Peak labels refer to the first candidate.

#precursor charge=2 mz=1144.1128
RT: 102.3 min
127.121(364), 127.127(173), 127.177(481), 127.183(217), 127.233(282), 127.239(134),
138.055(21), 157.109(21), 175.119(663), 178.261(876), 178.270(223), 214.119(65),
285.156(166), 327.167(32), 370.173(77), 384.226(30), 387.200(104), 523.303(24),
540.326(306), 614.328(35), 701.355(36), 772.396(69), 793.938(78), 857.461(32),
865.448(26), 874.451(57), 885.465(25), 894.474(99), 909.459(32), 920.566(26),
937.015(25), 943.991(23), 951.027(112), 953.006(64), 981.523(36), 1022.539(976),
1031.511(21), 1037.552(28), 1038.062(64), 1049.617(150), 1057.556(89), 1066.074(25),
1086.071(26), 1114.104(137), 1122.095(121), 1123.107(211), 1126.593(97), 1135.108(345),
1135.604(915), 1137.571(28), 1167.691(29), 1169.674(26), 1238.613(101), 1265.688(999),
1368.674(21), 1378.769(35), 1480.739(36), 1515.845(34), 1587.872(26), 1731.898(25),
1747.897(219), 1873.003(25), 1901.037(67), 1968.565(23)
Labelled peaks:
175.119,y(1)
387.200,y(3)
614.328,y(6)
701.355,y(7)
772.396,y(8)
909.459,y(9)
1022.539,y(10)
1137.571,y(11)
1238.613,y(12)
1480.739,y(14)
1747.897,y(17)
874.451,y(17)^2
1037.552,y(20)^2
214.119,b(2)
285.156,b(3)
384.226,b(4)
540.326,b(5)
920.566,b(9)
1049.617,b(10)
1265.688,b(12)
1378.769,b(13)
1515.845,b(14)
793.938,b(15)^2
894.474,b(18)^2
1901.037,b(19)
951.027,b(19)^2
157.109,y(1)-H2O
370.173,y(3)-NH3
865.448,y(17)-H2O^2
943.991,y(18)-NH3^2
1086.071,y(21)-NH3^2
523.303,b(5)-NH3
857.461,b(17)-NH3^2
885.465,b(18)-H2O^2
1135.108,prec-H2O^2
1135.604,prec-NH3^2
1038.062,y(20)^2 iso1
Hits:
1. VNAVRPGIIETDLHASGGLPDR, confident
Elemental formula: C98H163N31O32
Precursor mass error: +1.3 ppm
Backbone bonds with an ion: 16 of 21
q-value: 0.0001
Taxon: Rhizobium etli
Residues the ladder does not order: V1-N2, P6-I8, P20-D21

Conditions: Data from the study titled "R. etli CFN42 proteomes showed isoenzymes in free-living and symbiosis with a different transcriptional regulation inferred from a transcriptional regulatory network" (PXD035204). The sample was sourced from Rhizobium etli CFN 42. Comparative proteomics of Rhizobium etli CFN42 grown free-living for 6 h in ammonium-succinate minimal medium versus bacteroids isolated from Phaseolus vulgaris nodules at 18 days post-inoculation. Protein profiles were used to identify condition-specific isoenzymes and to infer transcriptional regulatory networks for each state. Recorded for this sample: strain: CFN42; material: free-living cells; setting: free-living culture; time: 6 h growth; medium: minimal medium with ammonium chloride and succinate. Proteolysis was carried out with trypsin. Mass spectrometer: LTQ. Fragmentation method: HCD.